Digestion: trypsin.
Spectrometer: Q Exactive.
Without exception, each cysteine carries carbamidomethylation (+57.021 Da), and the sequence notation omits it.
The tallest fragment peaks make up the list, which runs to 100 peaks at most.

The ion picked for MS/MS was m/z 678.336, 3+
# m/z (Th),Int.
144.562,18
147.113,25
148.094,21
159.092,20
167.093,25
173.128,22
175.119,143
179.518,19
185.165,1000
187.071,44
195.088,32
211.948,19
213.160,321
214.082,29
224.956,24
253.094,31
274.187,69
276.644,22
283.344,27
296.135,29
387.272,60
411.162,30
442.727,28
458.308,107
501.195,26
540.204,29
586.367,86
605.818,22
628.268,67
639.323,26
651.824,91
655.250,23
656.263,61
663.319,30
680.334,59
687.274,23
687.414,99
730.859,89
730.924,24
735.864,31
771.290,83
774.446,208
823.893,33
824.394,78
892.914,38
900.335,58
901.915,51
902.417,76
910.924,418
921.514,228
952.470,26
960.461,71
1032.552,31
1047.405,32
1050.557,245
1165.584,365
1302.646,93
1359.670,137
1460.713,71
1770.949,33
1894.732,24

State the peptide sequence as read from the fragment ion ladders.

The 3+ precursor at m/z 678.336 corresponds to a neutral mass of 2031.986 Da.

y fragments, read from the C-terminus, starting with one water and one proton (19.018):
y1 175.119: +156.101 = R
y2 274.187: +99.068 = V
y3 387.272: +113.085 = L/I
y4 458.308: +71.036 = A
y5 586.367: +128.059 = Q
y6 687.414: +101.047 = T
y7 774.446: +87.032 = S
y8 921.514: +147.068 = F
y9 1050.557: +129.043 = E
y10 1165.584: +115.027 = D
y11 1302.646: +137.062 = H
y12 1359.670: +57.024 = G
y13 1460.713: +101.043 = T
The gap from the last y ion to the whole peptide (MH+) is 572.28, which corresponds to a gap that this step does not resolve

From these steps alone: {572.28}TGHDEFSTQALVR. L = Leu or Ile.

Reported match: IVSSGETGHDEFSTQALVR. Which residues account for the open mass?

The gap of 572.28 is IVSSGE, calculated 572.281.
Its calculated mass is 2031.986 Da, and the precursor gives 2031.986.

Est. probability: 0.99
Marked peaks:
167.093: int GH-CO
175.119: y1
185.165: a2
187.071: int GE
195.088: int GH
213.160: b2
253.094: int HD
274.187: y2
296.135: int TGH
387.272: y3
411.162: int TGHD
458.308: y4
586.367: y5
651.824: y11^2
680.334: y12^2
687.414: y6
730.859: y13^2
774.446: y7
823.893: y15^2
901.915: y17-H2O^2
902.417: y17-NH3^2
910.924: y17^2
921.514: y8
960.461: y18^2
1032.552: y9-H2O
1050.557: y9
1165.584: y10
1302.646: y11
1359.670: y12
1460.713: y13